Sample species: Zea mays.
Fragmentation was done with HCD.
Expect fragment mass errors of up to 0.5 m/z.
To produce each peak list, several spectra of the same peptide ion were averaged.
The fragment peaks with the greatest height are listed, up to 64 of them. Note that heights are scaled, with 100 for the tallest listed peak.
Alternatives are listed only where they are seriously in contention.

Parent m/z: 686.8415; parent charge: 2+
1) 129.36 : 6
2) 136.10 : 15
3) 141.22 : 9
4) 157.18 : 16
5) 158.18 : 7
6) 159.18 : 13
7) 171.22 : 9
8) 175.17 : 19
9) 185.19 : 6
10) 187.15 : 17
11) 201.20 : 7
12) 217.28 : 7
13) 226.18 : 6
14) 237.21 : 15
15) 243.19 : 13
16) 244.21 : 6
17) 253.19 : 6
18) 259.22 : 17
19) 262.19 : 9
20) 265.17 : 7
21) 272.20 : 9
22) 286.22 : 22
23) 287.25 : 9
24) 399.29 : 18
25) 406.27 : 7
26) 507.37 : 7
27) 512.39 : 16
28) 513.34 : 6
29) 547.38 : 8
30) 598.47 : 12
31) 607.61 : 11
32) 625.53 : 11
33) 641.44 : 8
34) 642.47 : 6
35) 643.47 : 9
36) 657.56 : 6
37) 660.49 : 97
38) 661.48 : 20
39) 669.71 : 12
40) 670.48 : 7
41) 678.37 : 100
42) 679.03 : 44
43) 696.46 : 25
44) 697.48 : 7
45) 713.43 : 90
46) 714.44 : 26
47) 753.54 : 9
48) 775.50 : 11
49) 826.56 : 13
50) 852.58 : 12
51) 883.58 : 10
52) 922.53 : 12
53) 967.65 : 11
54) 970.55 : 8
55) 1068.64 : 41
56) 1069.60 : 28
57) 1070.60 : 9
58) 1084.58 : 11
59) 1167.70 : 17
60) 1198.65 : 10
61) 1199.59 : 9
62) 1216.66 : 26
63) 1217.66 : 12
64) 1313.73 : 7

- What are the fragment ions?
  175.17 [y1], 547.38 [y5], 660.49 [y6], 775.50 [y7], 922.53 [y8], 1069.60 [y9], 1216.66 [y10], 598.47 [b4], 713.43 [b5], 826.56 [b6], 883.58 [b7], 970.55 [b8], 1084.58 [b9], 1198.65 [b10], 157.18 [y1-18], 272.20 [y2-17], 265.17 [y5-18^2], 643.47 [y6-17], 286.22 [b2-18], 696.46 [b5-17], 129.36 [a1], 661.48 [y6 M+1], 697.48 [b5-17 M+1], 714.44 [b5 M+1], 1070.60 [y9 M+1], 1217.66 [y10 M+1]

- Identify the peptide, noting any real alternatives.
  #1 RFFFDLGSNNR (near certain)

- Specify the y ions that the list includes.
  y1, y5, y6, y7, y8, y9 and y10.